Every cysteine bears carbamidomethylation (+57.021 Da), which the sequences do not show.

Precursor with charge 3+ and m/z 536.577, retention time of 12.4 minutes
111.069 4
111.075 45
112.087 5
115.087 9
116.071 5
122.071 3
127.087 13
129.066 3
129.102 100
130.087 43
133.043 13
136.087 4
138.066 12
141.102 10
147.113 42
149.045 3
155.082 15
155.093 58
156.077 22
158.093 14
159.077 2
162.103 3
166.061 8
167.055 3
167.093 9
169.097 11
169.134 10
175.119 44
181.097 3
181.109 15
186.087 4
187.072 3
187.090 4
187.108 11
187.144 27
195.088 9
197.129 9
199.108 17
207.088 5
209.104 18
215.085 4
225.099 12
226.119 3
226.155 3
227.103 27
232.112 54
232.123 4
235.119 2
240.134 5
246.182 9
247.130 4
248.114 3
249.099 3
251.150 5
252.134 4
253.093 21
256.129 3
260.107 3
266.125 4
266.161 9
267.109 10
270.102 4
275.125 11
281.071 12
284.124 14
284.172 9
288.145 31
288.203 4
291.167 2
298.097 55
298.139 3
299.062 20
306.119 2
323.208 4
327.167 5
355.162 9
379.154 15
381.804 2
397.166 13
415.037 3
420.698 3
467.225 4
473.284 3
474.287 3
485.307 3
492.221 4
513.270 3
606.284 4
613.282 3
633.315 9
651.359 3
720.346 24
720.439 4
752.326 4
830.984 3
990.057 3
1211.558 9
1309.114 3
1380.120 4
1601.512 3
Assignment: HCVPEGAHSCGQIR
Match probability: 99%
Modified residues: only the fixed ones
Matched intensity: 19%
Cleavages seen: 7 of 13
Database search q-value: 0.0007
Peaks accounted for:
y_1: 175.119
y_2: 288.203
y_4: 473.284
y_5: 633.315
y_6: 720.346
y_11: 1211.558
y_11++: 606.284
b_2: 298.097
b_3: 397.166
y_1-NH3: 158.093
y_7-NH3++: 420.698
b_3-H2O: 379.154
a_2: 270.102
imm(R-NH3): 112.087
imm(C(cam)): 133.043

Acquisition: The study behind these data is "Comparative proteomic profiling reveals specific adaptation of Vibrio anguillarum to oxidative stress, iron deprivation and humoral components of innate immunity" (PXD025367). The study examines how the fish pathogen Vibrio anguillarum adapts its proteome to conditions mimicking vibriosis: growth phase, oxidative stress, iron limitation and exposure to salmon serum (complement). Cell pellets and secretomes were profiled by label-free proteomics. Sample conditions: organism: Vibrio anguillarum. The peptides come from proteins digested with trypsin. The instrument was Q Exactive, and the fragmentation method was HCD.